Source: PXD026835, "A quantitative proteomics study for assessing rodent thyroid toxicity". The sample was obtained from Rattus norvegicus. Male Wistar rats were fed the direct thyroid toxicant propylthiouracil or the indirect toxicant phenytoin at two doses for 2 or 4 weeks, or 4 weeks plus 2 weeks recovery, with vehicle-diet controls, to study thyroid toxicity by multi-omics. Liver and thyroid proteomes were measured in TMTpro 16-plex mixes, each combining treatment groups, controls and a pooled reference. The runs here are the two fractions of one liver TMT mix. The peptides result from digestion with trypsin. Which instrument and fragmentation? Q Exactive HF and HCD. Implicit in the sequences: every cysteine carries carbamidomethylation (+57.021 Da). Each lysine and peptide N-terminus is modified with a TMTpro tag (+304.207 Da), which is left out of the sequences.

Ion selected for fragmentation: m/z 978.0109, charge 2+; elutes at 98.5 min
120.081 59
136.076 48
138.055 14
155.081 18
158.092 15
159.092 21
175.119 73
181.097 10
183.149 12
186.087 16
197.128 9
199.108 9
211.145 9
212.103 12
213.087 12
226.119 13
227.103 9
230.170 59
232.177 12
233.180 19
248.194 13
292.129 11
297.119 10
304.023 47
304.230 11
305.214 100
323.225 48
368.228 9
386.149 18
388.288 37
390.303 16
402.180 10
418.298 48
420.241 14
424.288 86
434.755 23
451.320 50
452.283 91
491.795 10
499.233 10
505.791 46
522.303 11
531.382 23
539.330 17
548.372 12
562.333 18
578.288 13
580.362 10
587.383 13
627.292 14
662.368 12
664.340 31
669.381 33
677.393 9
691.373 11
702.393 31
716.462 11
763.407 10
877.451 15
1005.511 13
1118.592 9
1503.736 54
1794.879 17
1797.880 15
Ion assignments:
120.08 → Imm-F
158.09 → y1-NH3
159.09 → Imm-W
175.12 → y1
226.12 → int(PGA)
305.21 → cleaved tag
386.15 → int(PGAC)
402.18 → int(CLQ)
424.29 → a1
452.28 → b1
499.23 → int(PGACL)
578.29 → y6
627.29 → int(PGACLQ)
677.39 → b4
691.37 → y7
877.45 → y8
1005.51 → y9
1118.59 → y10
1503.74 → y14
Potential peptides:
- FPGACLQWLSGSTAR, probability 0.99
Modified residues: only the fixed ones | Bond coverage: 8 of 14